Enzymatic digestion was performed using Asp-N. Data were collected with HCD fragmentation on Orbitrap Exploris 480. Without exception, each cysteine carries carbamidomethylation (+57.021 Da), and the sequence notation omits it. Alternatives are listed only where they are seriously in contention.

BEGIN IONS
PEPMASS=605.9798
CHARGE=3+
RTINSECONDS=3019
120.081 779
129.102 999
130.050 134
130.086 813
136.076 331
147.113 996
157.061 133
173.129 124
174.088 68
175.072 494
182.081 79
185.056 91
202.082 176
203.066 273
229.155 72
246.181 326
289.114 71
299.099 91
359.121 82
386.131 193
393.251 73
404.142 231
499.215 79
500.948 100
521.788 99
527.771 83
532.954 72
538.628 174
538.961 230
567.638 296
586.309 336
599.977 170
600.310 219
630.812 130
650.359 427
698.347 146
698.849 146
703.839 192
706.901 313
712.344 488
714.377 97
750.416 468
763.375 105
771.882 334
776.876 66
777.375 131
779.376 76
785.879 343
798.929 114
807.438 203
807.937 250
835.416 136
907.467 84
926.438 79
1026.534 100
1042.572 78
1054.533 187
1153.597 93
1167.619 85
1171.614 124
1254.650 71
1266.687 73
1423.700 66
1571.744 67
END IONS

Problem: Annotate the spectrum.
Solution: {"120.081": "imm. F", "129.102": "y1-H2O", "130.086": "y1-NH3", "136.076": "imm. Y", "147.113": "y1", "174.088": "internal-SN-CO", "175.072": "a2", "185.056": "b2-H2O", "202.082": "internal-SN", "203.066": "b2", "229.155": "y2-NH3", "246.181": "y2", "289.114": "a3", "299.099": "b3-H2O", "386.131": "b4-H2O", "393.251": "y3", "404.142": "b4", "499.215": "b5-H2O", "521.788": "y9^2", "538.628": "y14^3", "538.961": "y14^3 M+1", "567.638": "y15^3", "586.309": "y10^2", "599.977": "precursor-H2O^3", "600.310": "precursor-NH3^3", "630.812": "b12^2", "650.359": "y11^2", "703.839": "b13-NH3^2", "706.901": "y12^2", "712.344": "b13^2", "714.377": "y6", "750.416": "y13^2", "776.876": "b14-H2O^2", "777.375": "b14-NH3^2", "785.879": "b14^2", "798.929": "y14-NH3^2", "807.438": "y14^2", "807.937": "y14^2 M+1", "835.416": "b15^2", "1042.572": "y9", "1153.597": "y10-H2O", "1171.614": "y10"}

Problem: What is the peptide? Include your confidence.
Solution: DSNSLKETARGTYFVK, 99%